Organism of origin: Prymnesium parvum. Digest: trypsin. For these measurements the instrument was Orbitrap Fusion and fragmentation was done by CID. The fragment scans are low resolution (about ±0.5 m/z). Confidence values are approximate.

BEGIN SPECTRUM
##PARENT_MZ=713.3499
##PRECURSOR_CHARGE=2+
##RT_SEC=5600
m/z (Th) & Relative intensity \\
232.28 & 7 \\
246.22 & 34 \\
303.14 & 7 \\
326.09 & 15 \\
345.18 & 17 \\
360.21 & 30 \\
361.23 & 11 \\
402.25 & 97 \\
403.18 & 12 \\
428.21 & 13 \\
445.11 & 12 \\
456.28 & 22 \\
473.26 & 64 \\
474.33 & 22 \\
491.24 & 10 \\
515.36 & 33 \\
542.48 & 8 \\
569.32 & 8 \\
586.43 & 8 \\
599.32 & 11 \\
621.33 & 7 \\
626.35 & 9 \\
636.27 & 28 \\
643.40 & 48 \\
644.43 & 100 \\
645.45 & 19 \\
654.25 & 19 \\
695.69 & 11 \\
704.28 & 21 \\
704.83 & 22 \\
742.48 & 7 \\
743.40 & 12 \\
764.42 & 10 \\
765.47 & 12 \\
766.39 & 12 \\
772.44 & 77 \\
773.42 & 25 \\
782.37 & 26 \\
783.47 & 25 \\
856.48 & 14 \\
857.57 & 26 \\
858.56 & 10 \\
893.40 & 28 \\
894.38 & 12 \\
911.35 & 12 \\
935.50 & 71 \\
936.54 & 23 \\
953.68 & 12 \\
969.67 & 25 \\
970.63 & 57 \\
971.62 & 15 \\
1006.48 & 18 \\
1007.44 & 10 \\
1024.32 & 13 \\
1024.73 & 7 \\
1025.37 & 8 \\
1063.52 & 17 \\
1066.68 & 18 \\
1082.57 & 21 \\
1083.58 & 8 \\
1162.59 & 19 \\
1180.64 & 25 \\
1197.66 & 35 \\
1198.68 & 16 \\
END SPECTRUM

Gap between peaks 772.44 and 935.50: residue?
A residue mass of 163.06, that of tyrosine (Y), matches the observed gap of 163.06.

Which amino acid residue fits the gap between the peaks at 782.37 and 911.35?
It works out to 128.98, which fits glutamate (E) (residue mass 129.04).

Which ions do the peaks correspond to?
246.22 (y2), 326.09 (b3-H2O), 345.18 (y3), 402.25 (y4), 403.18 (y4 iso1), 473.26 (b4-H2O), 474.33 (b4-H2O iso1), 491.24 (b4), 515.36 (y5), 599.32 (y10^2+), 626.35 (a5 or y6-H2O), 636.27 (b5-H2O), 644.43 (y6), 645.45 (y6 iso1), 654.25 (b5), 704.28 (precursor-H2O^2+), 764.42 (b6-H2O), 772.44 (y7), 773.42 (y7 iso1), 782.37 (b6), 893.40 (b7-H2O), 911.35 (b7), 935.50 (y8), 936.54 (y8 iso1), 1006.48 (b8-H2O), 1063.52 (b9-H2O), 1082.57 (y9), 1083.58 (y9 iso1), 1162.59 (b10-H2O), 1180.64 (b10 or y10-NH3), 1197.66 (y10), 1198.68 (y10 iso1)

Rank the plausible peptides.
EVDFYQELGVAR
Chance of being right: 99%
Other candidates: none

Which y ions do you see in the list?
y2, y3, y4, y5, y6, y7, y8, y9 and y10.